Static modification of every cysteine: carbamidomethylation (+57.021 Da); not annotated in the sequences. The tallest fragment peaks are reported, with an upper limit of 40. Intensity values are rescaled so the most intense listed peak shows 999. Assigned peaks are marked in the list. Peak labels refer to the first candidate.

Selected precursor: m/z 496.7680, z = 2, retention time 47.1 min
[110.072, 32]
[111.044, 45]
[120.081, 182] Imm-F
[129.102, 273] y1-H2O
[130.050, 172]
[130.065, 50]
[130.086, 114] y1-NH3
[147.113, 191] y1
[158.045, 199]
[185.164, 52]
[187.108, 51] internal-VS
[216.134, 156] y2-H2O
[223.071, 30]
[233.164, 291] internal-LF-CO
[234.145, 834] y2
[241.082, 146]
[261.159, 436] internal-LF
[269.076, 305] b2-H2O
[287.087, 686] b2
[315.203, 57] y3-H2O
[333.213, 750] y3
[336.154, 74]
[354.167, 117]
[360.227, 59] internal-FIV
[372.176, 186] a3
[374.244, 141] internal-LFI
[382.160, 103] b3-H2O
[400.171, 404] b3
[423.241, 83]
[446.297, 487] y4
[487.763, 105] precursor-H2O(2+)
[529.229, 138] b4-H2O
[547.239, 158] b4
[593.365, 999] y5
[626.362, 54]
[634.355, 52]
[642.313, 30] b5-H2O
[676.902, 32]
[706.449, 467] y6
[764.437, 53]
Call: (+42.01)-EDLFIVSK
ID confidence: 99%
Mods: acetylation on the N-terminus
Formula: C46H73N9O15
Bonds covered: 6 of 7
Stretches of unproven order: E1-D2

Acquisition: The biological source of the sample is Homo sapiens. For digestion, trypsin was used. Frag. method: HCD.